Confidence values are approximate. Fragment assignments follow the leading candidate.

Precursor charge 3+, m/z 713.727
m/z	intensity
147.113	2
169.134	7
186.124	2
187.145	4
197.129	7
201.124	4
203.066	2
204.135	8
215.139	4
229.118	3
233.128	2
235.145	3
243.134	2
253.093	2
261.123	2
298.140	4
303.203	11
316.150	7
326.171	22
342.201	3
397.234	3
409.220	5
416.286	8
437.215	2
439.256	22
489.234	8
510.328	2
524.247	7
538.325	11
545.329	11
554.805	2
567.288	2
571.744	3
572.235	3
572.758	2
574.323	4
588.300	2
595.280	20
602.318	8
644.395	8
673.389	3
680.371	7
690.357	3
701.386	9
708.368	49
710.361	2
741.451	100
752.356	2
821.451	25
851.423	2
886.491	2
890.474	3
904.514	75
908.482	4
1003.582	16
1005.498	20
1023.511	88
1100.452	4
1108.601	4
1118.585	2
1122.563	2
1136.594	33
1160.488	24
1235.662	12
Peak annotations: 147.113 y1 | 204.135 y2 | 303.203 y3 | 416.286 y4 | 545.329 y5 | 644.395 y6 | 741.451 y7 | 904.514 y8 | 1003.582 y9 | 409.220 b4 | 524.247 b5 | 595.280 b6 | 708.368 b7 | 821.451 b8 | 908.482 b9 | 1023.511 b10 | 1136.594 b11 | 1235.662 b12 | 186.124 y2-H2O | 690.357 b7-H2O | 890.474 b9-H2O | 1005.498 b10-H2O | 1118.585 b11-H2O | 567.288 a6 | 680.371 a7 | 1108.601 a11 | 169.134 PV-CO internal | 197.129 PV internal | 201.124 LS internal | 203.066 SD internal | 215.139 EI-CO internal | 229.118 DL internal | 233.128 YP-CO internal | 243.134 EI internal | 253.093 HD internal | 261.123 YP internal | 298.140 LSD-H2O internal | 316.150 LSD internal | 326.171 PVE internal | 342.201 VEI internal | 437.215 HDAI internal | 439.256 PVEI internal | 489.234 YPVE internal | 538.325 PVEIV internal
Leading candidate: TAVHDAILSDLVYPVEIVGK
Certainty: high, 99%
Modified residues: none
Theoretical neutral mass: 2138.1623 Da
Backbone bonds with an ion: 16 of 19
Protein: 40S ribosomal protein S7 (BJF96_g3315, A0A2J8D313)
Residues: 127-146
Organism: Verticillium dahliae
Measured neutral mass: 2138.159 Da

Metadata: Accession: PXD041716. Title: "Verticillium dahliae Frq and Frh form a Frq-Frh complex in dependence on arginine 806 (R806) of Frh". Derived from Verticillium dahliae JR2. Experimental condition: strain: JR2; material: mycelium; medium: simulated xylem medium; time: 2 days; extract: GFP pull-down eluate. Digestion was done with trypsin. Data were collected on Q Exactive HF. Fragment peaks have been charge-reduced to 1+ wherever their charge could be determined.